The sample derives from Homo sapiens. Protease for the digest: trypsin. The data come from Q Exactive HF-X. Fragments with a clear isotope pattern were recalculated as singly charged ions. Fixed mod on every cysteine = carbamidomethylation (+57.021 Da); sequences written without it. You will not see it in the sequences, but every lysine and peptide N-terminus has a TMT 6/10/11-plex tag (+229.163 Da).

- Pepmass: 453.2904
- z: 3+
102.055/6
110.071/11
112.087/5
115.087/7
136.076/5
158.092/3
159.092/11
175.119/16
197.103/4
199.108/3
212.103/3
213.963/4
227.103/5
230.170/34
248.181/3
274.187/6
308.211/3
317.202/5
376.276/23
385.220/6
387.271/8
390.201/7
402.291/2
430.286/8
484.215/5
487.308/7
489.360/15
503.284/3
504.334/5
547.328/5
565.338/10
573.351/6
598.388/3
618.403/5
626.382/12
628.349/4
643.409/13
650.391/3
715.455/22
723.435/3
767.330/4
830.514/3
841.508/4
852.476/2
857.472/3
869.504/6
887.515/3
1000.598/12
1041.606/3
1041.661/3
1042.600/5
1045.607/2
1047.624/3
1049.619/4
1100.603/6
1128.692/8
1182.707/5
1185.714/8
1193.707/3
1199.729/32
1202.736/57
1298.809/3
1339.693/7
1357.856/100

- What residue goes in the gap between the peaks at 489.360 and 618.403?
  The separation is 129.043, consistent with glutamate (E) at residue mass 129.043.

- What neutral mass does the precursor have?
  (m/z − 1.00728) × 3 = 1356.849 Da.

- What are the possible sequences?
  1. SIGRPELK, 0.99

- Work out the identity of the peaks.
  102.055 [imm E]; 112.087 [imm R-NH3]; 230.170 [tag ion]; 317.202 [b(1)]; 376.276 [y(1)]; 402.291 [a(2)]; 430.286 [b(2)]; 487.308 [b(3)]; 489.360 [y(2)]; 618.403 [y(3)]; 626.382 [b(4)-NH3]; 643.409 [b(4)]; 715.455 [y(4)]; 723.435 [b(5)-NH3]; 841.508 [a(6)]; 852.476 [b(6)-NH3]; 869.504 [b(6)]; 1041.661 [y(7)]; 1357.856 [precursor]

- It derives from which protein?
  Pirin (PIR, O00625), residues 27 to 34.

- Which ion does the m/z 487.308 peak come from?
  You are looking at b(3) at m/z 487.308, which corresponds to the first 3 residues (SIG), charge 1+.